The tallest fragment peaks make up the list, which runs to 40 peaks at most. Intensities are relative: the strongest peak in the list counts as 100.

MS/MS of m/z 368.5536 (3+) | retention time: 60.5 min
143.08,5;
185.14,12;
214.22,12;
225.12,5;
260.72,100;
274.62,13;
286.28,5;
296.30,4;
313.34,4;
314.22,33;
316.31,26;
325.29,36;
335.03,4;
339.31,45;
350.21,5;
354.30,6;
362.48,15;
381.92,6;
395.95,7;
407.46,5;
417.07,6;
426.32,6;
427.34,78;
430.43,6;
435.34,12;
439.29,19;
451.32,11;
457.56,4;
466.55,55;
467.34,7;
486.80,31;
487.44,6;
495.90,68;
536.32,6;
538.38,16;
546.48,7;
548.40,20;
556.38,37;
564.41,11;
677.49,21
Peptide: LLHAIELER[+10.0083]
Confidence: firm, 99%
Modified residues: a heavy SILAC label on R9
Error: +1.4 ppm
Bonds covered: 7 of 8
From protein: 6-phosphogluconate dehydrogenase, decarboxylating (NWMN_2201, A0A0H3KID5)
Residues: 233-241
Organism: Staphylococcus aureus
Stretches of unproven order: H3-A4
Peaks accounted for: 185.14 [y1]; 314.22 [y2]; 427.34 [y3]; 214.22 [y3(2+)]; 556.38 [y4]; 439.29 [y7(2+)]; 495.90 [y8(2+)]; 435.34 [b4]; 548.40 [b5]; 274.62 [b5(2+)]; 677.49 [b6]; 339.31 [b6(2+)]; 395.95 [b7(2+)]; 296.30 [y2-H2O]; 538.38 [y4-H2O]; 451.32 [b8-H2O(2+)]

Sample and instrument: Taxon: Staphylococcus aureus subsp. aureus str. Newman. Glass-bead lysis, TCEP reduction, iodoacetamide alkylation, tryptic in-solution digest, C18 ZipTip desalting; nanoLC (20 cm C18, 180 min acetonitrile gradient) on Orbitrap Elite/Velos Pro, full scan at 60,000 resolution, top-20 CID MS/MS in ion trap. Proteolytic enzyme: trypsin. These are CID spectra. The fragment scans are low resolution (about ±0.5 m/z).